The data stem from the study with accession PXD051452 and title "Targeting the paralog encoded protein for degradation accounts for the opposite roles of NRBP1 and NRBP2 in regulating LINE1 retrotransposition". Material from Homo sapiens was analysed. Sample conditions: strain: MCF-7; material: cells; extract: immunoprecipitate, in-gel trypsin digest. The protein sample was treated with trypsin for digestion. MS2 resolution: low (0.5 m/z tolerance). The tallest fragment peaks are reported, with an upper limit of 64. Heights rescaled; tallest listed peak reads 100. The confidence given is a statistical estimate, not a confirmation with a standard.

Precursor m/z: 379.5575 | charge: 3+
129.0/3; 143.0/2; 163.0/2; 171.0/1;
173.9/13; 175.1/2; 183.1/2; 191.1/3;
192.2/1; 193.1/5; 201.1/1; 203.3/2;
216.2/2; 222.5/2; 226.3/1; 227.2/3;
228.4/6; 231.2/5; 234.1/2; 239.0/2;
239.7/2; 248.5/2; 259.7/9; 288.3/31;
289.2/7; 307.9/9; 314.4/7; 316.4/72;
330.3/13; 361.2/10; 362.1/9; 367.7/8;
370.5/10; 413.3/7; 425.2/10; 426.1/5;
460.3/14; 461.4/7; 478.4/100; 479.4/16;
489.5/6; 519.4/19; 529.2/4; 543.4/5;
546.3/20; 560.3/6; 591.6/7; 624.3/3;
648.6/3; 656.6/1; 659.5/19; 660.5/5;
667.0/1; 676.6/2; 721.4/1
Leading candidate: VKNFGIW(kyn)LR, 90%
Molecular formula: C54H85N15O12 | Calculated monoisotopic mass: 1135.6502 Da | Mass error: +0.4 ppm | Intensity explained: 54% | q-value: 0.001 | Taxon: Homo sapiens | Neutral mass: 1135.651 Da | Residues whose order the peaks leave open: N3-F4, L8-R9
Interpreted peaks:
288.3: y2
478.4: y3
591.6: y4
648.6: y5
519.4: y8^2
228.4: b2
489.5: b4
546.3: b5
659.5: b6
330.3: b6^2
425.2: b7^2
460.3: y3-18
314.4: a3
479.4: y3 13C
660.5: b6 13C